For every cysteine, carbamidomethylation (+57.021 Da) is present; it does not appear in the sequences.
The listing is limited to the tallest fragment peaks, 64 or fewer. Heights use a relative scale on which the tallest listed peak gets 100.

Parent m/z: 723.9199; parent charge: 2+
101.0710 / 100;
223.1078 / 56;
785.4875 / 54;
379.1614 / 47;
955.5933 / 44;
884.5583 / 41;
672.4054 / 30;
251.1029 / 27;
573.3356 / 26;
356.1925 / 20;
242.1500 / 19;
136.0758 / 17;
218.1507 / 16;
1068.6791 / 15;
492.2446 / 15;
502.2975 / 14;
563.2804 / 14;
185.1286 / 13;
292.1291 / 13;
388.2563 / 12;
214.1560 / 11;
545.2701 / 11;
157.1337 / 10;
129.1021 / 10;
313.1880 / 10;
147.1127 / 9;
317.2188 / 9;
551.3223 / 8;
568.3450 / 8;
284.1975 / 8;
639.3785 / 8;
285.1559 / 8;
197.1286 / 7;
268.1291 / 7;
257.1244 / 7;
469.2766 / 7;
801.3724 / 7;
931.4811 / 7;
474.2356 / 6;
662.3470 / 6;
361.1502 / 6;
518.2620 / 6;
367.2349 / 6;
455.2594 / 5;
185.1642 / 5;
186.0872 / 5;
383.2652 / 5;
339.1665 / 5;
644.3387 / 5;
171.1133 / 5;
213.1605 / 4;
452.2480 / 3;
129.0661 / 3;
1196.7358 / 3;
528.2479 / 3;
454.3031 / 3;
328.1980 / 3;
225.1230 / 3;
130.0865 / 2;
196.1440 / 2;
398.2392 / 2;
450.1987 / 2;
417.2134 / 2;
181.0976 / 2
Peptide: SYQLAVIVANAVAK (very strong, 99%)
Mods: none
Molecular formula: C66H111N17O19
Calculated mass: 1445.8242 Da
Precursor error: +0.7 ppm
Explained intensity: 87%
Backbone bonds with an ion: 12 of 13
Precursor neutral mass: 1445.825 Da
Peak assignments:
  101.0710 imm. Q
  129.1021 y1-H2O
  130.0865 y1-NH3
  136.0758 imm. Y
  147.1127 y1
  157.1337 int. LA-CO
  171.1133 int. AV
  185.1286 int. LA
  185.1642 int. VI-CO
  186.0872 int. AN
  213.1605 int. VI
  214.1560 int. QL-CO
  218.1507 y2
  223.1078 a2
  242.1500 int. QL
  251.1029 b2
  257.1244 int. ANA
  284.1975 int. LAV
  285.1559 int. VAN
  292.1291 int. YQ
  313.1880 int. QLA
  317.2188 y3
  356.1925 int. VANA
  361.1502 b3-H2O
  379.1614 b3
  383.2652 int. AVIV
  388.2563 y4
  398.2392 int. IVAN
  474.2356 b4-H2O
  492.2446 b4
  502.2975 y5
  545.2701 b5-H2O
  563.2804 b5
  573.3356 y6
  644.3387 b6-H2O
  662.3470 b6
  672.4054 y7
  785.4875 y8
  884.5583 y9
  955.5933 y10
  1068.6791 y11
  1196.7358 y12

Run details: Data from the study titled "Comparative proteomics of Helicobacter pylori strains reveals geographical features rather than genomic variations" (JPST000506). Sample details: organism: Helicobacter pylori. The digestion used trypsin.